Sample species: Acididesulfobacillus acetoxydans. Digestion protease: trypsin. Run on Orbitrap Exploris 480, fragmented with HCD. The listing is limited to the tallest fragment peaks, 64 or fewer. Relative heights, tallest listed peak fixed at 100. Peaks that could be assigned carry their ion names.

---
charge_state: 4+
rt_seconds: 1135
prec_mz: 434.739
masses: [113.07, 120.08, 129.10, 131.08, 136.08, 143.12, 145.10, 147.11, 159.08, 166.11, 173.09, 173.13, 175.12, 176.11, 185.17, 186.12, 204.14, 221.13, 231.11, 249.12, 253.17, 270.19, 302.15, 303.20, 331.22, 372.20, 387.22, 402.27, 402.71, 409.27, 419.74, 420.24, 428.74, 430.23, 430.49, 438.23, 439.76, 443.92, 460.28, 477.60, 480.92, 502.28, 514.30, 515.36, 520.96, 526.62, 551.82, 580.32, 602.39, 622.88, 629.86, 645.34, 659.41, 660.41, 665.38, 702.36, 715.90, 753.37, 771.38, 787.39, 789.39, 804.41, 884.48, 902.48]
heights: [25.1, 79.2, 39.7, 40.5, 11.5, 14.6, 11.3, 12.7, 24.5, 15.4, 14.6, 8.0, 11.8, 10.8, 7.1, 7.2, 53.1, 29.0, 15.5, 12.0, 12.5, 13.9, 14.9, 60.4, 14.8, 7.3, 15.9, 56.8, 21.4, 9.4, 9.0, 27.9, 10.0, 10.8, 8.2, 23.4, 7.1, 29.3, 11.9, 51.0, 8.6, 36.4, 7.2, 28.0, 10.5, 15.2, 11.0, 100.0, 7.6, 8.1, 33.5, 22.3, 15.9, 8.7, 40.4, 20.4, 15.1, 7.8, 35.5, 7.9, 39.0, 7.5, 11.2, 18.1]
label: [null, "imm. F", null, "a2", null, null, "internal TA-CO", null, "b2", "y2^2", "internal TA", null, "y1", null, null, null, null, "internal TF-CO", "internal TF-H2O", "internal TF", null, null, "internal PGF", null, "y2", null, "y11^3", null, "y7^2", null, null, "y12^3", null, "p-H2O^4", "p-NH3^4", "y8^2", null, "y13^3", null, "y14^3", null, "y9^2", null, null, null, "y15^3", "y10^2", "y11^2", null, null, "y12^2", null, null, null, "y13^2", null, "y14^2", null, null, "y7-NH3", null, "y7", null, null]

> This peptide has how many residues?
Residue count: 17.

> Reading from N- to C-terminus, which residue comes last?
The residue is arginine (R).

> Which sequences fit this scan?
1) GTFTAVGVKAPGFGDRR [99%]
Apparently also in the isolation window: LRYPDGSLVVGK (3+), giving 147.11 y1, 204.14 y2, 270.19 b2, 303.20 y3, 402.27 y4, 515.36 y5, 602.39 y6, 645.34 b5, 659.41 y7, 702.36 b6, 789.39 b7, 902.48 b8